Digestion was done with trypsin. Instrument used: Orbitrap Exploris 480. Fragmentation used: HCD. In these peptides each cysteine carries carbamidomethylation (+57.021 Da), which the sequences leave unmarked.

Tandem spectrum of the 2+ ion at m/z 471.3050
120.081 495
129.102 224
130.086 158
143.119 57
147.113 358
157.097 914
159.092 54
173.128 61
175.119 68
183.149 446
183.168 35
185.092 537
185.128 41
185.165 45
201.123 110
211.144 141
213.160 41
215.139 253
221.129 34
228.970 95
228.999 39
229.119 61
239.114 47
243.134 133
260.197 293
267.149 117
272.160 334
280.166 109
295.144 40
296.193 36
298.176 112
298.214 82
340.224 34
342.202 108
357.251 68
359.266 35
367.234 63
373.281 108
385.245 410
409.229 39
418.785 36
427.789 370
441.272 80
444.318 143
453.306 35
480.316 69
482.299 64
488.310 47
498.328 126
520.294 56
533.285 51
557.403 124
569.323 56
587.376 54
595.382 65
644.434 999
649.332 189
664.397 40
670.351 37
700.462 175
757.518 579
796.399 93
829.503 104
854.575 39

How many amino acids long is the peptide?
Residues: 9.

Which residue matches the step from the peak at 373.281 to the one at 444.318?
A residue mass of 71.037, that of alanine (A), matches the observed gap of 71.037.

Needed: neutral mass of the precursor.
940.595 Da, calculated as (m/z − 1.00728) × 2.

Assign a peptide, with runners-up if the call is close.
SPISLALIK
P(correct): 99%
Lower-ranked matches: none in contention

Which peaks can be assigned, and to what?
147.113 y1, 260.197 y2, 373.281 y3, 444.318 y4, 557.403 y5, 644.434 y6, 757.518 y7, 854.575 y8, 427.789 y8²⁺, 185.092 b2, 298.176 b3, 129.102 y1-H2O, 130.086 y1-NH3, 418.785 y8-H2O²⁺, 280.166 b3-H2O, 664.397 b7-H2O, 157.097 a2, 173.128 int IS-CO, 183.149 int PI-CO, 185.128 int LA, 201.123 int IS, 211.144 int PI, 272.160 int SLA, 298.214 int LAL, 385.245 int ISLA, 482.299 int PISLA, 595.382 int PISLAL
Probable second peptide in the scan: LELVEVIK [z=2] - 243.134 b2, 359.266 y3, 488.310 y4, 587.376 y5, 700.462 y6, 829.503 y7